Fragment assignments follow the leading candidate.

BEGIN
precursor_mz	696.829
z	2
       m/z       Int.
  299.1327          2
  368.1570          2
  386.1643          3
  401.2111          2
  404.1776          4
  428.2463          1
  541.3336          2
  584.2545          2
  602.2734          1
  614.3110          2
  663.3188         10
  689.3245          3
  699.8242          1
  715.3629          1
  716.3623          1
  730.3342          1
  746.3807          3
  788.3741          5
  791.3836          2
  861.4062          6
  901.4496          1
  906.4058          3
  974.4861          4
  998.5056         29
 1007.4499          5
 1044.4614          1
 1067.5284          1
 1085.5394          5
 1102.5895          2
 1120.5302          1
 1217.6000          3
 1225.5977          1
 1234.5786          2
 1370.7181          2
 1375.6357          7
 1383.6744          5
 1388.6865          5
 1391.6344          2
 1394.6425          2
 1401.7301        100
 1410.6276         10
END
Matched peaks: 663.3188 y5+, 791.3836 y6+, 906.4058 y7+, 1007.4499 y8+, 1120.5302 y9+, 1234.5786 y10+, 602.2734 b6+, 730.3342 b7+
Sequence: SANLTDQPSW[Trp->Kynurenin]NR 35%
Neutral mass: 1391.643 Da

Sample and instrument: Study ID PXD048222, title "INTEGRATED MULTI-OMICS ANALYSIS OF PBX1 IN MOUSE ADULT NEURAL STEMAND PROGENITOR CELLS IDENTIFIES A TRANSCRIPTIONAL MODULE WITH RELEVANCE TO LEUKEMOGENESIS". The sample comes from Mus musculus. Enzyme used for proteolysis: trypsin. Spectrometer: timsTOF Pro 2. Fragment peaks have been charge-reduced to 1+ wherever their charge could be determined.